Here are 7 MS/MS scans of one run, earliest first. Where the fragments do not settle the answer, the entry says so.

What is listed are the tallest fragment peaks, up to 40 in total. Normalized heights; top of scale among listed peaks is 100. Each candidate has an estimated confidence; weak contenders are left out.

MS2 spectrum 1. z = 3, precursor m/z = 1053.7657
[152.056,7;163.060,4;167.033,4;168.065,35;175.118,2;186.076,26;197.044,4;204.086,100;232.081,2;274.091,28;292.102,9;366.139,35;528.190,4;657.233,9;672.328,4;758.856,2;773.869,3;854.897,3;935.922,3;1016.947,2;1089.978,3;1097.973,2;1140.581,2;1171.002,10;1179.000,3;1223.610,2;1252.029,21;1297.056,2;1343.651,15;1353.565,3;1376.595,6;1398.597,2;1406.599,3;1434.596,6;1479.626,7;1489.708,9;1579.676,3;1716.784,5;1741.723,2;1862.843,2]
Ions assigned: no ion series assigned
Proposed peptides: no confident match

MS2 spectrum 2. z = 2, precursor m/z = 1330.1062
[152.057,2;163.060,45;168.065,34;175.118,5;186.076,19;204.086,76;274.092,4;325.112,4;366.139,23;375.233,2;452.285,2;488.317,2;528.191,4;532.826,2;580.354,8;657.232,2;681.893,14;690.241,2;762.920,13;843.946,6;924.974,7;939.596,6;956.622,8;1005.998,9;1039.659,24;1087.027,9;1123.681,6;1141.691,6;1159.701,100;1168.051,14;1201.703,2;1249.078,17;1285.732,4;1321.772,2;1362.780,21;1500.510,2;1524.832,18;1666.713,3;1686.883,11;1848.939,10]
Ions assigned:
ion	m/z
y1	175.118
y3	375.233
y4	488.317
b4-NH3	452.285
HexNAc-2H2O	168.065
HexNAc-H2O	186.076
HexNAc	204.086
HexHexNAc	366.139
Hex2HexNAc	528.191
Y1 2+	580.354
Y2 2+	681.893
Y3 2+	762.920
Y4 2+	843.946
Y5 2+	924.974
Y0	956.622
Y1	1159.701
Y2	1362.780
Y3	1524.832
Y4	1686.883
Y5	1848.939
Proposed peptides:
#1 KLLN[Glycan:HexNAc2Hex8]LTVR (confidence 0.90)

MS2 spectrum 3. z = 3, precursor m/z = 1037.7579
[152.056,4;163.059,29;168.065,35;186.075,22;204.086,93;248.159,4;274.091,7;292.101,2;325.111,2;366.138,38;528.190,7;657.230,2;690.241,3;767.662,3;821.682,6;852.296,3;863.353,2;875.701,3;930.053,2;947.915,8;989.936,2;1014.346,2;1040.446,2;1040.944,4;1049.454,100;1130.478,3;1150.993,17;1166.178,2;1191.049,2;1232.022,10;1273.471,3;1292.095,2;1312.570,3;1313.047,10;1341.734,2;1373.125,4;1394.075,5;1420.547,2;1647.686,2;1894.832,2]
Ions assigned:
ion	m/z
y2	248.159
b7	863.353
b10	1273.471
b11	1420.547
b13	1647.686
HexNAc-2H2O	168.065
HexNAc-H2O	186.075
HexNAc	204.086
HexHexNAc	366.138
Hex2HexNAc	528.190
Y2 3+	767.662
Y3 3+	821.682
Y4 3+	875.701
Y0 2+	947.915
Y1 2+	1049.454
Y2 2+	1150.993
Y3 2+	1232.022
Y4 2+	1313.047
Y5 2+	1394.075
Y0	1894.832
Proposed peptides:
#1 KDTC[Carbamidomethyl]TQEC[Carbamidomethyl]SYFNITK carrying about 1216 Da of N-glycan of unsettled composition (confidence 0.90)

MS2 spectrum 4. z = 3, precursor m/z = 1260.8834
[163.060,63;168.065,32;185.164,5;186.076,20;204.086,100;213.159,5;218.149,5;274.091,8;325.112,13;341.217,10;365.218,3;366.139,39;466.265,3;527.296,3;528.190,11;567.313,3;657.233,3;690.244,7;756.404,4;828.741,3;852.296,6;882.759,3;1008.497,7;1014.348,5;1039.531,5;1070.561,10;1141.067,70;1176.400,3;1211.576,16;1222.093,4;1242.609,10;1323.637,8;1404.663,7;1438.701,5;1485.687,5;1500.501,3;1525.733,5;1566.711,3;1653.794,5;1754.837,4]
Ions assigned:
ion	m/z
y2	218.149
y3	365.218
y4	466.265
y5	567.313
y9	1008.497
b2	213.159
b3	341.217
b4	527.296
b7	756.404
b11	1070.561
a2	185.164
HexNAc-2H2O	168.065
HexNAc-H2O	186.076
HexNAc	204.086
HexHexNAc	366.139
Hex2HexNAc	528.190
Y2 3+	828.741
Y3 3+	882.759
Y0 2+	1039.531
Y1 2+	1141.067
Y2 2+	1242.609
Y3 2+	1323.637
Y4 2+	1404.663
Y5 2+	1485.687
Proposed peptides:
#1 VLQWTGASGGLPTNETTFAK plus an N-glycan near 1703 Da; its composition is open (confidence 0.90)

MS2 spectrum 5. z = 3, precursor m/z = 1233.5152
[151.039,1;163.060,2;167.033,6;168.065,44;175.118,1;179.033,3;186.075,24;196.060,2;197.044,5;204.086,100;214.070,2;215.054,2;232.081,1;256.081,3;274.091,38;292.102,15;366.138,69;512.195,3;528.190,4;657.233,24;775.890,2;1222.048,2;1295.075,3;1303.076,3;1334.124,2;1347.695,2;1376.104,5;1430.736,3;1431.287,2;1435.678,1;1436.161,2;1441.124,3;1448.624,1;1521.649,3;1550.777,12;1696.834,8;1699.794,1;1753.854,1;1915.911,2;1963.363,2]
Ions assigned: no ion series assigned
Proposed peptides: unassigned

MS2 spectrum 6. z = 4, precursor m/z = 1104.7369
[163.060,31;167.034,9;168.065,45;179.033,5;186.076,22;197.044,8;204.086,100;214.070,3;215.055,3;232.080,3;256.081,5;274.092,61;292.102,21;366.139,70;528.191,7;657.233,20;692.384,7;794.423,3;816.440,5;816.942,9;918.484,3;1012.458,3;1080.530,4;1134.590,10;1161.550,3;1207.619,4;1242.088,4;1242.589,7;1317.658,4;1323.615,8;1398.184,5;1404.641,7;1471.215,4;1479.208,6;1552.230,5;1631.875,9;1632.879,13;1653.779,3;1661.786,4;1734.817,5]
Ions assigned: no ion series assigned
Proposed peptides: no peptide assigned

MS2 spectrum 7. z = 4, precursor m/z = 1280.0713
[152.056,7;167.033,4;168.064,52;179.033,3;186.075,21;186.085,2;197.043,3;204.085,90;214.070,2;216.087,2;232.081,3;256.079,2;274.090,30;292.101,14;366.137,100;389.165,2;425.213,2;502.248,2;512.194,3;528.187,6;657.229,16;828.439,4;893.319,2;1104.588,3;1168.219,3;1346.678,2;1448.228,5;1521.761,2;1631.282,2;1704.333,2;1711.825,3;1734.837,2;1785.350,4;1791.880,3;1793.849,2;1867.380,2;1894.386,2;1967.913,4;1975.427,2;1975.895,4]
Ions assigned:
ion	m/z
y3	425.213
b4	389.165
b5	502.248
b8	828.439
b10	1104.588
y16-NH3	1734.837
HexNAc-2H2O	168.064
HexNAc-H2O	186.075
HexNAc	204.085
NeuAc-H2O	274.090
NeuAc	292.101
HexHexNAc	366.137
HexHexNAcFuc	512.194
Hex2HexNAc	528.187
HexHexNAcNeuAc	657.229
Y0 2+	1346.678
Y1 2+	1448.228
Y4 2+	1711.825
Proposed peptides:
#1 SDSVILNVLYGPDAPTISPLN[Glycan:HexNAc5Hex6Fuc1NeuAc1]TSYR (confidence 0.90)

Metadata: Proteins digested either in solution (ISD) or by protein aggregation capture (PAC); optional plasma pretreatments coded SMSC and RPR; LC-MS/MS proteomics. Digestion protease: trypsin. Fragmented by HCD.